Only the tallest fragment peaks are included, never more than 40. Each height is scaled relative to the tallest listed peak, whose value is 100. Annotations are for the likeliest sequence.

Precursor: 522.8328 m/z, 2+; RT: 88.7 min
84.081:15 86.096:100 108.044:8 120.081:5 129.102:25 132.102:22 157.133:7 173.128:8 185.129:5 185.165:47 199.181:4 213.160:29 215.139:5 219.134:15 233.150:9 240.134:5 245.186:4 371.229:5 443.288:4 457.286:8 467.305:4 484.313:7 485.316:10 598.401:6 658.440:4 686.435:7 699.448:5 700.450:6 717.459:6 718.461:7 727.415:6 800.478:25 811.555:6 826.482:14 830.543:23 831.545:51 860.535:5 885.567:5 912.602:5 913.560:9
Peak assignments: 86.096 imm. L/I | 120.081 imm. F | 132.102 y1 | 157.133 a2 | 185.129 b2 | 245.186 y2 | 457.286 b8++ | 658.440 a6 | 686.435 b6 | 800.478 b7 | 860.535 y7 | 885.567 a8 | 913.560 b8
Possible identities:
- ALVRFVNLI, 99%
Mass error: +1.8 ppm | Intensity explained: 38% | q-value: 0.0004 | From protein: Ribosomal biogenesis protein LAS1L (LAS1L, Q9Y4W2) | Taxon: Homo sapiens | Stretches of unproven order: A1-L2, V3-V6

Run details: Species sampled: Homo sapiens. HLA-I complexes from SK-N-MC/HLA-A*02:01 cells were immunoprecipitated (bb7.2 then w6/32) and acid-eluted. Peptides were fractionated on monolithic C18 RP-HPLC into pools, then analysed label-free on an Orbitrap Fusion. The sample: run type: fraction series; strain: SK-N-MC expressing HLA-A*02:01; material: cells; health: Ewing sarcoma; treatment: interferon gamma; dose: 100 IU/mL; time: 24 h; extract: HLA class I peptides (bb7.2 immunoprecipitation); fraction: 7. The spectra come from peptides that were not subjected to protease digestion. Mass spectrometer: Orbitrap Fusion. Fragmentation method: HCD.